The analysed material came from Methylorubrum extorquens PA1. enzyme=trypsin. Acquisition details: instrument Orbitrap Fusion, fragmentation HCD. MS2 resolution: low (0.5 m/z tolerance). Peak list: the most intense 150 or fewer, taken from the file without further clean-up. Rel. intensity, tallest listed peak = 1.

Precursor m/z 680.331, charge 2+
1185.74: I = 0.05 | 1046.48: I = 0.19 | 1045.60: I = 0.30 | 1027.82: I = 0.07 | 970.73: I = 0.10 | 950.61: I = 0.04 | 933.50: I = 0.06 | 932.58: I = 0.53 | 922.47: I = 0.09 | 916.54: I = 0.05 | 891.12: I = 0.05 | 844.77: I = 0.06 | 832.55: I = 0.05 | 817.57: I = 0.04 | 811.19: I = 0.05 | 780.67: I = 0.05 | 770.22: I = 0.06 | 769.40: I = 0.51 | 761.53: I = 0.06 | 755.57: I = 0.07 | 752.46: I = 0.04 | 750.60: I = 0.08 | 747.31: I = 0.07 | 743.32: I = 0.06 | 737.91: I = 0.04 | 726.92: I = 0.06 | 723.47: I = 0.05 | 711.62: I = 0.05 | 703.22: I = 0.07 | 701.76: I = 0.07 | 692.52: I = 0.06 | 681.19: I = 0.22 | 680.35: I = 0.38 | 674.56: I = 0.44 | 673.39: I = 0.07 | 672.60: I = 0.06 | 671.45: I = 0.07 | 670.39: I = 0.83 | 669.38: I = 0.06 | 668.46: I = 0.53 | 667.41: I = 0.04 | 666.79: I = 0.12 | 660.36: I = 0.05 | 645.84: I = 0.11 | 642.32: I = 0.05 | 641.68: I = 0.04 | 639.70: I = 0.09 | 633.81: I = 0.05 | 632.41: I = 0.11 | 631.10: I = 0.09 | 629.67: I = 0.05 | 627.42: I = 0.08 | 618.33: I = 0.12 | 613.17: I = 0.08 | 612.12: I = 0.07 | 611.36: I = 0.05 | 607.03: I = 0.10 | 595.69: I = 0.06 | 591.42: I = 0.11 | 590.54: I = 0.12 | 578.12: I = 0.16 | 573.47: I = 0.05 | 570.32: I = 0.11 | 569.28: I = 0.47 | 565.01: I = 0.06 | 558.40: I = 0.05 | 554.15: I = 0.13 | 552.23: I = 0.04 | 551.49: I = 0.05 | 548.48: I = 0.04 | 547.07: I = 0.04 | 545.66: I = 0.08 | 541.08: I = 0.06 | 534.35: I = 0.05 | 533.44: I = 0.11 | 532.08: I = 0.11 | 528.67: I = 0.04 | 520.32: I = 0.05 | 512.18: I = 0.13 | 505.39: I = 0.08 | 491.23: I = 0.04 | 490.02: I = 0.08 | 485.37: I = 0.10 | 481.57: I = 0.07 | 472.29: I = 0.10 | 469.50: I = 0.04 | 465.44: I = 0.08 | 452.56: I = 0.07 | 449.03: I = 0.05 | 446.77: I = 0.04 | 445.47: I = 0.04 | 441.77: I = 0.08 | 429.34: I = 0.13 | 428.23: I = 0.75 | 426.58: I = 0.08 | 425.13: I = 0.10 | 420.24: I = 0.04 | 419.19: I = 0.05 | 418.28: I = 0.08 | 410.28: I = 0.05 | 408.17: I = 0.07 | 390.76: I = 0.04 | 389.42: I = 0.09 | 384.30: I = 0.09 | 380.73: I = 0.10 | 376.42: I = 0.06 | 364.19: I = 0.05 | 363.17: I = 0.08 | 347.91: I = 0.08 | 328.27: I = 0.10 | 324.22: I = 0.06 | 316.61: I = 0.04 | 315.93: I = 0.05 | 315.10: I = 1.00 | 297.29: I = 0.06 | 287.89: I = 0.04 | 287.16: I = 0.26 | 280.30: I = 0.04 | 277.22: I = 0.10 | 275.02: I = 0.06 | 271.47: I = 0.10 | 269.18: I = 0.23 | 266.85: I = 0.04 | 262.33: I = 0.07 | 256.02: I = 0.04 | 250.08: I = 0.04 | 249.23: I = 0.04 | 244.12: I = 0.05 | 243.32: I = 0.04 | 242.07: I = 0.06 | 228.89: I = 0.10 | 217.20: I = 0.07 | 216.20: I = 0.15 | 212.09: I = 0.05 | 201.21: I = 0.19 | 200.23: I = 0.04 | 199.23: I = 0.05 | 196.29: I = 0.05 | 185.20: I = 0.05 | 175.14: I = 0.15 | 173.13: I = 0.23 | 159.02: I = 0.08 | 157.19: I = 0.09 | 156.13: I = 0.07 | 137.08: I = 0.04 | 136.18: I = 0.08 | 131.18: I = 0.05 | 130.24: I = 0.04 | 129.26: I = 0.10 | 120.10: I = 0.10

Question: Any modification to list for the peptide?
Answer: Reportable modification: yes; carbamylation on the N-terminus.

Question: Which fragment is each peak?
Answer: Imm-Y = 136.18, y1-H2O = 157.19, b1 = 159.02, y1 = 175.14, b2 = 216.20, y2-H2O = 244.12, a3 = 287.16, b3 = 315.10, y3-NH3 = 408.17, b4-H2O = 410.28, y3 = 425.13, b4 = 428.23, b4 13C = 429.34, y4 = 512.18, y5-NH3 = 552.23, y5 = 569.28, y5 13C = 570.32, y6 = 670.39, y7 = 769.40, y7 13C = 770.22, y8 = 932.58, y8 13C = 933.50, y9 = 1045.60, y9 13C = 1046.48

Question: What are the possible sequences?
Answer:
  (carb)-DGVLYVTGSYSR | 0.85